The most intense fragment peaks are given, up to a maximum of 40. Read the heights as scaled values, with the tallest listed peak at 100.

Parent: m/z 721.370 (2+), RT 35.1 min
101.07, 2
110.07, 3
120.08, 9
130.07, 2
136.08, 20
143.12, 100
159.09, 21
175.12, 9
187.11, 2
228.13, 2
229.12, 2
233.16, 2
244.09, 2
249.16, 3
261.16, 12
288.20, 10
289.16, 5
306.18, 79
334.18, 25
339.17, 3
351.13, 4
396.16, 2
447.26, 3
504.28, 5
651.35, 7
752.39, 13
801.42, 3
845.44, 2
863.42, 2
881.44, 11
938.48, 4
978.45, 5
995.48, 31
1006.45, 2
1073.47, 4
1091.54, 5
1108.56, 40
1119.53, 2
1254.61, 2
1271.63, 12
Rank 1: (+57.02)-LYLNETFSELR
Est. probability: 75%
Runners-up: nothing close
Assignments: 120.08: F immonium; 136.08: Y immonium; 143.12: a(1); 175.12: y(1); 228.13: internal-LN; 244.09: internal-NE; 288.20: y(2); 306.18: a(2); 334.18: b(2); 447.26: b(3); 504.28: y(4); 651.35: y(5); 752.39: y(6); 863.42: y(7)-H2O; 881.44: y(7); 978.45: y(8)-NH3; 995.48: y(8); 1091.54: y(9)-NH3; 1108.56: y(9); 1254.61: y(10)-NH3; 1271.63: y(10)

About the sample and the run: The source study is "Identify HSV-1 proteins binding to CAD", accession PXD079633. Origin (species): Homo sapiens. Sample conditions: strain: HEK293T; material: cell lysate; genotype: overexpression of Flag-tagged CAD; treatment: HSV-1 infection. Proteolytic enzyme: trypsin. Mass spectrometer: Q Exactive. Fragmentation method: HCD.